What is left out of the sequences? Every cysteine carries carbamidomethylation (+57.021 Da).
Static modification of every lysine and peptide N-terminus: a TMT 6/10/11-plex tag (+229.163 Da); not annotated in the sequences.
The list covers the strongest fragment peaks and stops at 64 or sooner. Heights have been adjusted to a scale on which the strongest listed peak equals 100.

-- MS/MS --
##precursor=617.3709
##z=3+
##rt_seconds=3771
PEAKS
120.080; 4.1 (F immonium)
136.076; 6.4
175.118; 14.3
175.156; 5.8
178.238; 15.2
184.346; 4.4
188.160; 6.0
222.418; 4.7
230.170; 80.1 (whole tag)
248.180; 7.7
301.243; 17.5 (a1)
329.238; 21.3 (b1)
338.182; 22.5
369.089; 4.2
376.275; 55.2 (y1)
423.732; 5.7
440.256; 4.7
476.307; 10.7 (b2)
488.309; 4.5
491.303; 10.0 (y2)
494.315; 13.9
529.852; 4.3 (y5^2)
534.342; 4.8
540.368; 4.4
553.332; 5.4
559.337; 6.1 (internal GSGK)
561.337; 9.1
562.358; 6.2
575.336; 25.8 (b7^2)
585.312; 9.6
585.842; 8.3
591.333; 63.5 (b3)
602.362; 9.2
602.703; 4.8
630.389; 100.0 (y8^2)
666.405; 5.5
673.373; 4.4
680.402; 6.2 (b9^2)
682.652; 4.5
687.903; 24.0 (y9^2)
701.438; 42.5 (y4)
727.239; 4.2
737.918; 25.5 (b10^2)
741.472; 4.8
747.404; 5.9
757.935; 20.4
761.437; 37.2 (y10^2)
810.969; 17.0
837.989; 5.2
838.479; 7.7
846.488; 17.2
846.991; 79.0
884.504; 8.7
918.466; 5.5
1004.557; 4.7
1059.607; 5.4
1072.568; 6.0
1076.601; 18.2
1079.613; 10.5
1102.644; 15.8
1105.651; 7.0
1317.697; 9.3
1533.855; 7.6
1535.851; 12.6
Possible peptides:
* VFN[+0.9840]GSGKPIDK | almost certain, 99%
Modifications: deamidation on N3; Elemental formula: C76[13C]12H143N16[15N]3O23; Calculated monoisotopic mass: 1849.0918 Da; Cleavages seen: 7 of 10; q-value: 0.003; Protein's organism: Felis catus; Neutral mass: 1849.091 Da; Stretches of unproven order: G4-G6, P8-I9

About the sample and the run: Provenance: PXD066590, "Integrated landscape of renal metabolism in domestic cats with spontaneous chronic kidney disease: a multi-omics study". Sampled organism(s): Felis catus. Recorded for this sample: material: kidney medulla. For digestion, trypsin was used. The instrument in this experiment was Orbitrap Fusion Lumos.